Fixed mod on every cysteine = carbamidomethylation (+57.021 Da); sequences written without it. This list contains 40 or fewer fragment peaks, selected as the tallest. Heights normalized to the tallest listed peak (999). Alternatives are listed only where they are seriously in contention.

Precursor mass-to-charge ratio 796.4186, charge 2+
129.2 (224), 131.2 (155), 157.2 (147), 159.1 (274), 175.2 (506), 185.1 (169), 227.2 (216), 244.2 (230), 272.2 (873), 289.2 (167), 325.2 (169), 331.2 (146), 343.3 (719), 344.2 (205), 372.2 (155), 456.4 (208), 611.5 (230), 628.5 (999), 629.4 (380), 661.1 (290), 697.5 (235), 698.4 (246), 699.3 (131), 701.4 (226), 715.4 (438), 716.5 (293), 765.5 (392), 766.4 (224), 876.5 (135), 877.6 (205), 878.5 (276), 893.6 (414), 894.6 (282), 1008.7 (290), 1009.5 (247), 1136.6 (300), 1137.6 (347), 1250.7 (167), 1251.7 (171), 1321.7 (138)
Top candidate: SAIALQDQHPNKNR [secure]
PTMs: none | Molecular formula: C66H110N24O22 | Precursor mass error: -0.0 ppm | Measured neutral mass: 1590.823 Da
Labelled peaks: a2 (131.2), y1-H2O (157.2), b2 (159.1), y1 (175.2), a3 (244.2), b3 (272.2), y2 (289.2), b4-H2O (325.2), b4 (343.3), b5 (456.4), y5-NH3 (611.5), y5 (628.5), y5 iso1 (629.4), y11 2+ (661.1), y6 (765.5), y6 iso1 (766.4), y7-NH3 (876.5), y7 (893.6), y7 iso1 (894.6), y8 (1008.7), y9 (1136.6)

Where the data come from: The biological material was derived from Flavobacterium sp. 316. Conditions of this sample: strain: DSM2064 (UW101); treatment: phosphate replete; dose: 1.4 mM KH2PO4; medium: Minimal A medium with glucose. The sample was digested using trypsin. Data were collected on Orbitrap Fusion ETD. Fragments were measured at unit resolution, so match them within 0.5 m/z.